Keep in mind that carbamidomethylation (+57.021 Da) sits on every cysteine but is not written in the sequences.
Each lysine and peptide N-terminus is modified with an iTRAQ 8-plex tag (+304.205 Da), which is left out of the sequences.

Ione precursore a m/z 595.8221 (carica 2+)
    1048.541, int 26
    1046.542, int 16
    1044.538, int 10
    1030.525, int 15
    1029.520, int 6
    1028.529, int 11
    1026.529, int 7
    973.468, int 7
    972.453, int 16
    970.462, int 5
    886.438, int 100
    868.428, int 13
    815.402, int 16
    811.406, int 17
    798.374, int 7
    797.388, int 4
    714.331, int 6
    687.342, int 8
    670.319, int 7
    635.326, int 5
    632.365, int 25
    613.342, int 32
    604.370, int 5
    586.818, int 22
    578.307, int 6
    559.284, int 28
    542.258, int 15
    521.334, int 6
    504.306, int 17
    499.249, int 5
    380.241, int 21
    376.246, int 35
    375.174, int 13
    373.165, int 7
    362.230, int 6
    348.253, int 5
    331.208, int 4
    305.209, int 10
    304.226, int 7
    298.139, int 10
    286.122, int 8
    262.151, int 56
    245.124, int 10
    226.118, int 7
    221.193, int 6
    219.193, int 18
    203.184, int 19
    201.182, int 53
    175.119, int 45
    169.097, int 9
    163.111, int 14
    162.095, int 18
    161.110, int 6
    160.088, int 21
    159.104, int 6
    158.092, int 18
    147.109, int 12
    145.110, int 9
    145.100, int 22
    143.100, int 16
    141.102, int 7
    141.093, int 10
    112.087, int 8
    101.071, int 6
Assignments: 175.119: y1 +R, 262.151: y2 +S, 559.284: y5 +PAE, 687.342: y6 +Q, 815.402: y7 +Q, 376.246: b1 +A, 504.306: b2 +Q, 632.365: b3 +Q, 158.092: y1-NH3, 245.124: y2-NH3, 542.258: y5-NH3, 670.319: y6-NH3, 797.388: y7-H2O, 798.374: y7-NH3, 348.253: a1, 604.370: a3, 586.818: precursor-H2O^2, 298.139: int(PAE), 101.071: imm Q, 112.087: imm R-NH3
First choice: AQQPAESR
Certainty: 98%
PTMs: only the fixed ones; Formula: C42[13C]7H83N16[15N]O17; Calculated mass: 1189.6358 Da; Precursor error: -5.2 ppm; Share of listed intensity explained: 35%; Cleavages seen: 5 of 7; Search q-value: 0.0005; Observed mass: 1189.630 Da; Termini: one end was not made by the enzyme; Order taken from the database: P4-E6

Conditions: Taxonomy: Homo sapiens. Sample details: material: uterosacral ligament connective tissue. Proteolytic enzyme: trypsin. Instrument = Q Exactive.